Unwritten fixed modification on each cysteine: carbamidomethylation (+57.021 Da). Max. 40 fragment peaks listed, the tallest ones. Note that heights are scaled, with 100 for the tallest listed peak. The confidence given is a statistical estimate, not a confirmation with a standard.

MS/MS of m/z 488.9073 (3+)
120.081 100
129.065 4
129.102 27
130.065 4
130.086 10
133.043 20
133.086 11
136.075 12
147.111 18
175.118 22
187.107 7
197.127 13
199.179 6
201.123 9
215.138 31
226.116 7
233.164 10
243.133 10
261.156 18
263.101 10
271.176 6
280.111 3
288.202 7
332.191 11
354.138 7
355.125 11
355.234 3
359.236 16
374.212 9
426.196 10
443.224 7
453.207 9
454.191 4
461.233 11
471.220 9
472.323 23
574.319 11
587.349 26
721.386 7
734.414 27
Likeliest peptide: QQDVLCFLEANK (near certain, 99%)
Molecular formula: C63H101N17O21S; Error: -5.3 ppm; Matched intensity: 56%; Bond coverage: 7 of 11; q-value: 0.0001; Species: Mus musculus; Residues the ladder does not order: Q1-V4, L5-C6
Fragment matches: 147.11: y1, 261.16: y2, 332.19: y3, 461.23: y4, 574.32: y5, 721.39: y6, 471.22: b4, 129.10: y1-H2O, 130.09: y1-NH3, 443.22: y4-H2O, 354.14: b3-H2O, 355.13: b3-NH3, 453.21: b4-H2O, 454.19: b4-NH3, 215.14: internal LE-CO, 243.13: internal LE, 120.08: imm F, 133.04: imm C(cam)

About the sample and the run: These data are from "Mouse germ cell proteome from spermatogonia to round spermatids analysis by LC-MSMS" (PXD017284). Sample organism: Mus musculus. Recorded for this sample: material: male germ cells; fraction: fraction 2. Protease for the digest: trypsin. Acquired on Q Exactive HF with HCD.